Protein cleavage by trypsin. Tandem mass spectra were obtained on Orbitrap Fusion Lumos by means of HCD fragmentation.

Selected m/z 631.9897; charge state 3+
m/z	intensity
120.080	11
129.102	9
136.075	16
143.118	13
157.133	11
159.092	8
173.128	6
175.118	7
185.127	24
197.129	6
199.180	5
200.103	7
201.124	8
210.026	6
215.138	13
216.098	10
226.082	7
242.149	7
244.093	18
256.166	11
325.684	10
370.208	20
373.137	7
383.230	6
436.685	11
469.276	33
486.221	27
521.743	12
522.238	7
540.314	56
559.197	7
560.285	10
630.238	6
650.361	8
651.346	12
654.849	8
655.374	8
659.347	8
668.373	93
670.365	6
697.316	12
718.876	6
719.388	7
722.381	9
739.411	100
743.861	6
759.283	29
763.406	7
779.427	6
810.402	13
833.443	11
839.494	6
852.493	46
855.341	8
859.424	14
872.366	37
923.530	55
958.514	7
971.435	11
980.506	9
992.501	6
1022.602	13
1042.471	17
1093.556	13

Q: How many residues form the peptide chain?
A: Residue count: 18.

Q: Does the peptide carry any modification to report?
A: Yes, the peptide has a heavy SILAC label on R18.

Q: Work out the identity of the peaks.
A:
185.13,y1+ +R[+10.0083]
256.17,y2+ +A
370.21,y3+ +N
469.28,y4+ +V
540.31,y5+ +A
668.37,y6+ +Q
739.41,y7+ +A
852.49,y8+ +L
923.53,y9+ +A
1022.60,y10+ +V
244.09,b2+ +NE
373.14,b3+ +E
559.20,b5+ +DA
630.24,b6+ +A
759.28,b7+ +E
872.37,b8+ +L
971.44,b9+ +V
1042.47,b10+ +A
651.35,y6-NH3+
722.38,y7-NH3+
226.08,b2-H2O+
855.34,b8-NH3+
216.10,a2+
200.10,internal AQ

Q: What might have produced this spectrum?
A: NEEDAAELVALAQAVNAR[+10.0083]
Conf.: 99%

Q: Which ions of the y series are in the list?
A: y1, y2, y3, y4, y5, y6, y7, y8, y9 and y10.